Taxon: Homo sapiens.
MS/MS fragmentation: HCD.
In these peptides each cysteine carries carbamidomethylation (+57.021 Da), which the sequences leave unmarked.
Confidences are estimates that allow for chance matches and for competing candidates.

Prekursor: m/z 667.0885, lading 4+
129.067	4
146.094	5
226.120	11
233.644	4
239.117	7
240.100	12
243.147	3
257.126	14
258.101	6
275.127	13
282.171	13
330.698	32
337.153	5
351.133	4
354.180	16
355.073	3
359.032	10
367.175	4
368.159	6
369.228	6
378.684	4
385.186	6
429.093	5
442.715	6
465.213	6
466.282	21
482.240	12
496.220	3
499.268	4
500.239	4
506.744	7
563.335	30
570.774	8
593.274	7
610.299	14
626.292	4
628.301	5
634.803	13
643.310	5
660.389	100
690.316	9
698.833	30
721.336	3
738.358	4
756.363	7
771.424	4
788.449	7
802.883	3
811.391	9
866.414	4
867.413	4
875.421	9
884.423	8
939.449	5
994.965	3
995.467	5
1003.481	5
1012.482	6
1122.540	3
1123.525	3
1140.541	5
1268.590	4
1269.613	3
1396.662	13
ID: HHPQQQQQQQQPQQQQPPPPPR [high]
Modifications: none | Elemental formula: C113H173N41O35 | Monoisotopic mass: 2664.3018 Da | Backbone bonds with an ion: 16 of 21 | Protein's organism: Homo sapiens | Neutral mass: 2664.325 Da | Order not fixed by the main ion series: P3-Q4, P12-Q13, P20-R22
Peak labels:
ion	m/z
y6	660.389
y6++	330.698
y5	563.335
b11++	698.833
y4	466.282
int. PQQ	354.180
int. PQQQQ	610.299
int. QQ	257.126
y5++	282.171
b2	275.127
b11	1396.662
b10++	634.803
int. PQQQ	482.240
int. PQ	226.120
b13++	811.391
b11-NH3++	690.316
b14++	875.421
b7	884.423
b9++	570.774
y7	788.449
b8++	506.744
b6	756.363
y3	369.228
b8	1012.482
int. QQQ	385.186
b7++	442.715
b5	628.301
b16++	1003.481
b15++	939.449
b16-NH3++ M+1	995.467
b9	1140.541
y4++	233.644
b10	1268.590
b12-H2O++	738.358
b7-H2O	866.414
b4	500.239
b10-NH3++	626.292
y7-NH3	771.424
b6++	378.684
b16-NH3++	994.965
b13-NH3++	802.883
b9-H2O	1122.540